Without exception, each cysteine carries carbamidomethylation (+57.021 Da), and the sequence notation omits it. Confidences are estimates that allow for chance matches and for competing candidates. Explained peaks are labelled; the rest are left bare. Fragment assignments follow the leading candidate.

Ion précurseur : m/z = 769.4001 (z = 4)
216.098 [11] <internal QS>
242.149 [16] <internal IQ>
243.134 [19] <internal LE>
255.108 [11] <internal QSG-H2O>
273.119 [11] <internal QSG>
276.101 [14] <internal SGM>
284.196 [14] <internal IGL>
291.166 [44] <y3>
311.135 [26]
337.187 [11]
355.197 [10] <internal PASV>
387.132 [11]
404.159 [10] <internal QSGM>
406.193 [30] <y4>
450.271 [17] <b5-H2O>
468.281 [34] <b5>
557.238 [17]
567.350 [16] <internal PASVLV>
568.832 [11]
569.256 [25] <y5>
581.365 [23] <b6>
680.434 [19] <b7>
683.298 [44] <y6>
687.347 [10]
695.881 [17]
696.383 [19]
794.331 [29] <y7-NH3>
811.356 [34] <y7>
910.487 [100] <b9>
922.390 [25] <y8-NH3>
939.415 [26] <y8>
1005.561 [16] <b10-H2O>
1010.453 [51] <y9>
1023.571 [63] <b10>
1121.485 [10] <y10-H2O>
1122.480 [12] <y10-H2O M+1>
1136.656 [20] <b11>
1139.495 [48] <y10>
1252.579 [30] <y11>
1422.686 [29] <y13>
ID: LPASVLVDDLIQSGMIGLLEAQQNYDGSK [high]
Modifications: none; Calculated monoisotopic mass: 3073.5642 Da; Matched intensity: 87%; Backbone bonds with an ion: 16 of 28; Source protein: RNA polymerase sigma factor FliA (fliA, B6EJC0); Location: 38-66; Taxon: Aliivibrio salmonicida; Order taken from the database: L1-V5, Q12-I16, G17-L18, G27-K29

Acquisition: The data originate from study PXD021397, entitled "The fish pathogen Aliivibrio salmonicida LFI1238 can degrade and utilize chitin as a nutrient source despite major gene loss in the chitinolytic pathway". The analysed material came from Aliivibrio salmonicida LFI1238. Sample details: strain: LFI1238; medium: minimal medium with 1% beta-chitin as sole carbon source; time: mid-exponential phase. Digest: trypsin. The spectra come from Q Exactive, and fragmentation was by HCD.